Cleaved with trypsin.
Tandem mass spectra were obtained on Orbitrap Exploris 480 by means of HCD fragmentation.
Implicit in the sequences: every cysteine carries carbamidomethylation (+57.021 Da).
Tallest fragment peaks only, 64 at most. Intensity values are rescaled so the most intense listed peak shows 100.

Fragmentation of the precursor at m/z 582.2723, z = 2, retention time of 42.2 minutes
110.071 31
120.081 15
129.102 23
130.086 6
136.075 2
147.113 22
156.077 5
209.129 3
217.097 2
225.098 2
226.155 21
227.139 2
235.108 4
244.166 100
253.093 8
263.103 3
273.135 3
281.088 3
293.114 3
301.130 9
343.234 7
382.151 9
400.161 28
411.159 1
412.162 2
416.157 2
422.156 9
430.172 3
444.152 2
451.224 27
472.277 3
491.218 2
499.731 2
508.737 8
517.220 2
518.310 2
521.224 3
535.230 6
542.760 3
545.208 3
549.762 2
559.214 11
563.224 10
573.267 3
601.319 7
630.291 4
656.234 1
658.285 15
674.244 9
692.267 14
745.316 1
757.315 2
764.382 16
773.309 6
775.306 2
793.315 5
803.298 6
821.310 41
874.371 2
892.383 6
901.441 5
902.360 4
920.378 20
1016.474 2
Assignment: FDHYEEVPK
ID confidence: very strong, 99%
Elemental formula: C54H74N12O17
Explained intensity: 88%
Bonds covered: 8 of 8
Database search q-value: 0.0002
Protein match: Elongation factor G (fusA, A0A857DG05)
Precursor neutral mass: 1162.530 Da
Cleavage: one end was not made by the enzyme
Residues whose order the peaks leave open: none
Peak identities: 147.113 is y_1, 244.166 is y_2, 343.234 is y_3, 472.277 is y_4, 601.319 is y_5, 764.382 is y_6, 901.441 is y_7, 451.224 is y_7++, 1016.474 is y_8, 508.737 is y_8++, 263.103 is b_2, 400.161 is b_3, 563.224 is b_4, 692.267 is b_5, 821.310 is b_6, 411.159 is b_6++, 920.378 is b_7, 129.102 is y_1-H2O, 130.086 is y_1-NH3, 226.155 is y_2-H2O, 227.139 is y_2-NH3, 499.731 is y_8-H2O++, 382.151 is b_3-H2O, 803.298 is b_6-H2O, 902.360 is b_7-H2O, 235.108 is a_2, 535.230 is a_4, 793.315 is a_6, 892.383 is a_7, 573.267 is parent-H2O++, 225.098 is DH-CO internal, 253.093 is DH internal, 273.135 is HY-CO internal, 293.114 is YE internal, 301.130 is HY internal, 412.162 is HYE-H2O internal, 416.157 is DHY internal, 422.156 is YEE internal, 430.172 is HYE internal, 521.224 is YEEV internal, 559.214 is HYEE internal, 110.071 is immonium H, 120.081 is immonium F, 136.075 is immonium Y